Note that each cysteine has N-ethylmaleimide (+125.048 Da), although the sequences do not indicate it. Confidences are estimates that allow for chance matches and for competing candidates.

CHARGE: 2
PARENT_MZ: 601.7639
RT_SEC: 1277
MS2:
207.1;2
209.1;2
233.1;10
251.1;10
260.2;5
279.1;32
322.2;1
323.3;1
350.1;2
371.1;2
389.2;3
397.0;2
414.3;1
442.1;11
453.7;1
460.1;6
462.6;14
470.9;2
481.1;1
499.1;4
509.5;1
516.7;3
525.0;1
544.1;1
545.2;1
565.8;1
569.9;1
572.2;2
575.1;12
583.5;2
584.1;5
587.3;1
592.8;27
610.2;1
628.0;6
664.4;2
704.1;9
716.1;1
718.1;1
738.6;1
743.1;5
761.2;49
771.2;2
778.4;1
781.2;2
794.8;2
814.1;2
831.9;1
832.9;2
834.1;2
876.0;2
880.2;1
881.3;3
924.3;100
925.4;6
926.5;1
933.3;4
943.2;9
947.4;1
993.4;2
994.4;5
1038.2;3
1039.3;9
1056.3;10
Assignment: YDYGEDAEIK, 0.99
Monoisotopic mass: 1201.5139 Da | Matched intensity: 79% | Cleavages seen: 9 of 9 | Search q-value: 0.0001 | Stretches of unproven order: none
Assignments: 924.3: y8, 761.2: y7, 279.1: b2, 592.8: parent-H2O 2+, 462.6: y8 2+, 575.1: y5, 442.1: b3 or y4-H2O, 1056.3: b9, 251.1: a2, 704.1: y6, 1039.3: y9, 943.2: b8, 460.1: y4, 925.4: y8 M+1, 628.0: b5, 260.2: y2, 743.1: b6, 499.1: b4, 1038.2: b9-H2O, 389.2: y3, 814.1: b7

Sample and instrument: For digestion, trypsin was used. The spectra come from Orbitrap Fusion Lumos, and fragmentation was by CID. MS2 resolution: low (0.5 m/z tolerance).